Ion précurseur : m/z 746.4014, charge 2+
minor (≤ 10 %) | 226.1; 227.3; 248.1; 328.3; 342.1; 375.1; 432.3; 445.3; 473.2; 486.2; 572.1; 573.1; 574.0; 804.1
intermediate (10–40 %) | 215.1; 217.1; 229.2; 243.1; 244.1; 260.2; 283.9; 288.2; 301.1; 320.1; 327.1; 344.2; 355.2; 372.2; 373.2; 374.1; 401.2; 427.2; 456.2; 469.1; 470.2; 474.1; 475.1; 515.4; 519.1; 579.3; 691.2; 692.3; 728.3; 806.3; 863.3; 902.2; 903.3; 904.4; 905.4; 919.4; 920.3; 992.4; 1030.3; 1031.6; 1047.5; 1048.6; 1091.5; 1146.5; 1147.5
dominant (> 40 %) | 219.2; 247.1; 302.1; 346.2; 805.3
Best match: FVVVQNPEFREK - 0.99
Theoretical neutral mass: 1490.7882 Da | Error: +0.1 ppm | Explained intensity: 46% | Precursor neutral mass: 1490.788 Da | Stretches of unproven order: F1-V2, P7-E8, R10-K12
Annotation: b2 (247.1); b3 (346.2); y6 (805.3); a2 (219.2); y8 (1047.5); y7 (919.4); y9 (1146.5); y6 13C (806.3); y4 (579.3); y8 13C (1048.6); y9 13C (1147.5); b2-H2O (229.2); b4-H2O (427.2); y7 13C (920.3); y9++ (574.0); b4 (445.3); y3 (432.3); b5 (573.1)

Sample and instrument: The material is from Bacillus subtilis subsp. subtilis NCIB 3610 = ATCC 6051 = DSM 10. Sample details: strain: NCIB 3610; material: pellicle biofilm cells; time: 32 h. Digested with trypsin. The peptide ions were fragmented by HCD. Fragment masses are of low resolution, good to about 0.5 m/z.